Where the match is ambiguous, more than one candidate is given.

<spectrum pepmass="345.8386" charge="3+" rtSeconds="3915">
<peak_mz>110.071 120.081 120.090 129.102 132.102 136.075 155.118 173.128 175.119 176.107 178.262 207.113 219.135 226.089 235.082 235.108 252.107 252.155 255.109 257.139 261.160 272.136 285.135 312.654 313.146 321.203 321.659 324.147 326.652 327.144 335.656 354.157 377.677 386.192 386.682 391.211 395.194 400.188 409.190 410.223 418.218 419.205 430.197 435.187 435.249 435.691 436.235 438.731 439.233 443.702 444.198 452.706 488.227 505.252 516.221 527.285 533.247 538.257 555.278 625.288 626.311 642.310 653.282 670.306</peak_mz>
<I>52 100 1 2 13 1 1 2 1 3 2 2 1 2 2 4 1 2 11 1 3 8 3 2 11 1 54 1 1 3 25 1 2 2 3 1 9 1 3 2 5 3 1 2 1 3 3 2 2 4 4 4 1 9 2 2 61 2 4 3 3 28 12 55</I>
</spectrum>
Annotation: [(120.081, "immonium F"), (533.247, "b4"), (670.306, "b5"), (110.071, "immonium H"), (642.310, "a5"), (335.656, "b5++"), (132.102, "y1"), (653.282, "b5-NH3"), (255.109, "b2-NH3"), (505.252, "a4"), (272.136, "b2"), (418.218, "int. RFN"), (444.198, "b7-NH3++"), (555.278, "int. RFNH"), (452.706, "b7++"), (235.108, "int. FS"), (443.702, "b7-H2O++"), (419.205, "b3"), (327.144, "b5-NH3++"), (409.190, "b6++"), (285.135, "int. HF"), (516.221, "b4-NH3"), (207.113, "int. FS-CO"), (391.211, "a3"), (257.139, "int. HF-CO"), (326.652, "b5-H2O++"), (252.107, "int. NH"), (400.188, "b6-H2O++"), (219.135, "y2")]
Best match: DRFNHFSL, probability 99%
Modifications: none | Calculated mass: 1034.4934 Da | Error: +0.6 ppm | Bonds covered: 6 of 7 | Protein's organism: Homo sapiens

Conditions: Species sampled: Homo sapiens. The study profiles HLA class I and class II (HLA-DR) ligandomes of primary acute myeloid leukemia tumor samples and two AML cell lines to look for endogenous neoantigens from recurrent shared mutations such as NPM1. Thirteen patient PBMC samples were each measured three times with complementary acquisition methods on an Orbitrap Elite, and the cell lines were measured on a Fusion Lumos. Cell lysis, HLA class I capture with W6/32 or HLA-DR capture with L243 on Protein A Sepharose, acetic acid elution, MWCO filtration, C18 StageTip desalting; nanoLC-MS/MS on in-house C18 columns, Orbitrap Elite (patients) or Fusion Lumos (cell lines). Sample details: clinical group: acute myeloid leukemia; extract: HLA-bound peptides (immunoprecipitation). Digestion enzyme: none used. Fragment ions were generated by HCD.